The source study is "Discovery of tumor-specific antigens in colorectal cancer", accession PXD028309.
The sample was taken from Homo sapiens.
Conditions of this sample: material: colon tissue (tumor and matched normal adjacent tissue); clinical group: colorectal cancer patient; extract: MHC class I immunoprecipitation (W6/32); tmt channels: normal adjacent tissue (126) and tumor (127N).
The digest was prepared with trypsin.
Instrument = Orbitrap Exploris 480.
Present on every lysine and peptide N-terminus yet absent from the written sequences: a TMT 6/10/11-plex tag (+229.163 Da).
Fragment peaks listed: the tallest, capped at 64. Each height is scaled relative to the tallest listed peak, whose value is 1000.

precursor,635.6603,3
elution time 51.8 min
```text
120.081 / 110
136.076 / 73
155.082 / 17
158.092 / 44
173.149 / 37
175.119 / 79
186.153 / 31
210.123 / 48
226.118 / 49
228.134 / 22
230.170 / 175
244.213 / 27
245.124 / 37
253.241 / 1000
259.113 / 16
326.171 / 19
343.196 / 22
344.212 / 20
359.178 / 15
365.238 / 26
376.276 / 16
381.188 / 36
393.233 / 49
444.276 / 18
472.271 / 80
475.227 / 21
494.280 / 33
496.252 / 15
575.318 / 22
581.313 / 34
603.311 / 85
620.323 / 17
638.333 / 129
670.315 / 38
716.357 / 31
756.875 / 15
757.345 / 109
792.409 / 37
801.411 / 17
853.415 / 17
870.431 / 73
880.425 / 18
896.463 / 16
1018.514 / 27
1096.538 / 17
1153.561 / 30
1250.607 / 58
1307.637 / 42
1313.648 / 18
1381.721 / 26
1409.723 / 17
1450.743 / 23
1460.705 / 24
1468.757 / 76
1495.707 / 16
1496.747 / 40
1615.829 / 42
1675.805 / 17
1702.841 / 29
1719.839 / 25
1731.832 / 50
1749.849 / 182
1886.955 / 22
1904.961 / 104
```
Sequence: YTSGPGSRISSSSFSR
Confidence in the match: 0.99
Mods: only the fixed ones
Calculated monoisotopic mass: 1903.9591 Da
Error: -0.0 ppm
Explained intensity: 42%
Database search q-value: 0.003
Protein match: Keratin, type II cytoskeletal 8 (KRT8, P05787)
Location: 25-40
Taxon: Homo sapiens
Cleavage: one end was not made by the enzyme
Residues whose order the peaks leave open: P5-G6, S7-R8, F14-S15
Peaks accounted for: 120.08 (imm F), 136.08 (imm Y), 158.09 (y1-NH3), 175.12 (y1), 230.17 (cleaved tag), 245.12 (y2-NH3), 365.24 (a1), 393.23 (b1), 494.28 (b2), 496.25 (y4), 581.31 (b3), 620.32 (b4-H2O), 638.33 (b4), 670.32 (y6), 756.88 (y15^2), 757.35 (y7), 792.41 (b6), 870.43 (y8), 1018.51 (b8-NH3), 1096.54 (y10-NH3), 1153.56 (y11-NH3), 1250.61 (y12-NH3), 1307.64 (y13-NH3), 1381.72 (a12), 1409.72 (b12), 1468.76 (a13), 1495.71 (y15-NH3), 1496.75 (b13), 1904.96 (p)